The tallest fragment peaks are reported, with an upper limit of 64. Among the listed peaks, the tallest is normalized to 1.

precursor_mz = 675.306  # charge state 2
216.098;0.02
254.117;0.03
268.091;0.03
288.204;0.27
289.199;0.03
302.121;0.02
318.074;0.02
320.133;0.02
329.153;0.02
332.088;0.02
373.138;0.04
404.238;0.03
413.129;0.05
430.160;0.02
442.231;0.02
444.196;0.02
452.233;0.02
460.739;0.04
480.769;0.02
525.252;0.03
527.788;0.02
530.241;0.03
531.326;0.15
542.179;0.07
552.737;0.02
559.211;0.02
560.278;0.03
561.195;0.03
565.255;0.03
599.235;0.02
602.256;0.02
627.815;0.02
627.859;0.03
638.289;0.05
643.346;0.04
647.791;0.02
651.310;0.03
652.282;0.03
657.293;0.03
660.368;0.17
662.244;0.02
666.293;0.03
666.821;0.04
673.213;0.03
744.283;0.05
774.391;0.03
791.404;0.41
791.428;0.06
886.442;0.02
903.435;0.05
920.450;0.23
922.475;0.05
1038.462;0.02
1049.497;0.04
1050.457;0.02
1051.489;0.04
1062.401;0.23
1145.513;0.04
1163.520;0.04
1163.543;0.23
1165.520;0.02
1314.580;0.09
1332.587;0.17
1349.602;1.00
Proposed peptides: {"GENEEMEKDLR": 0.99}
Molecular formula: C53H88N16O23S
Theoretical neutral mass: 1348.5929 Da
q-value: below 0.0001
Taxon: Homo sapiens
Precursor neutral mass: 1348.597 Da
Peaks accounted for:
- 288.20: y2
- 373.14: int. ENE
- 413.13: b4-NH3
- 430.16: b4
- 525.25: y8^2
- 531.33: y4
- 542.18: b5-NH3
- 638.29: y10-NH3^2
- 643.35: y5-NH3
- 660.37: y5
- 666.29: precursor-H2O^2
- 673.21: b6-NH3
- 774.39: y6-NH3
- 791.40: y6
- 903.44: y7-NH3
- 920.45: y7
- 1049.50: y8
- 1062.40: b9
- 1145.51: y9-H2O
- 1163.54: y9
- 1349.60: precursor

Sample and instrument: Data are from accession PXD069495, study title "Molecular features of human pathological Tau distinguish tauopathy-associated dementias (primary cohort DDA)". The biological material was derived from Homo sapiens. Experimental condition: material: cerebral cortex; clinical group: Alzheimer disease; extract: sarkosyl-insoluble fraction. Protein digestion was performed with trypsin. Data acquired on timsTOF Pro.